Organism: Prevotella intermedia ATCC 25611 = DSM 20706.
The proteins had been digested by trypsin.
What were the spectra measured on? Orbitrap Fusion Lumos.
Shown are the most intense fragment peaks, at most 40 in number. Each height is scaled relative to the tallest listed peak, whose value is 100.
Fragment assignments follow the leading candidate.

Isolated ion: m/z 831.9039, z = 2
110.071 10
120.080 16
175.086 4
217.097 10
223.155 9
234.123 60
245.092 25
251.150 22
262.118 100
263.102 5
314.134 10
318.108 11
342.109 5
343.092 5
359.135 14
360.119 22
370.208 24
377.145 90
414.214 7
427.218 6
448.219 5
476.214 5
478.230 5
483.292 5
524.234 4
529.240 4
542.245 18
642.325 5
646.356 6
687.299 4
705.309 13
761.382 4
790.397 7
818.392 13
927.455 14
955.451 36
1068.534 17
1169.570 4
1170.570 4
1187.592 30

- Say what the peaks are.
  y3 370.208 | y4 483.292 | y5 646.356 | y6 761.382 | y10 1187.592 | b2 262.118 | b3 377.145 | b4 476.214 | b2-17 245.092 | b3-18 359.135 | b3-17 360.119 | a2 234.123 | a4 448.219 | internal LH-28 223.155 | internal LH 251.150 | internal FD 263.102 | internal PTD 314.134 | internal YLH 414.214 | internal PTDL 427.218 | internal DYLH 529.240 | internal PTDLD 542.245 | internal PTDLDY 705.309 | immonium H 110.071 | immonium F 120.080

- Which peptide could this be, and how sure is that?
  NFDVPTDLDYLHIT (99%)

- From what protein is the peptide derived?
  Phosphoserine aminotransferase (serC, A0A2D3L5L3), residues 130 to 143.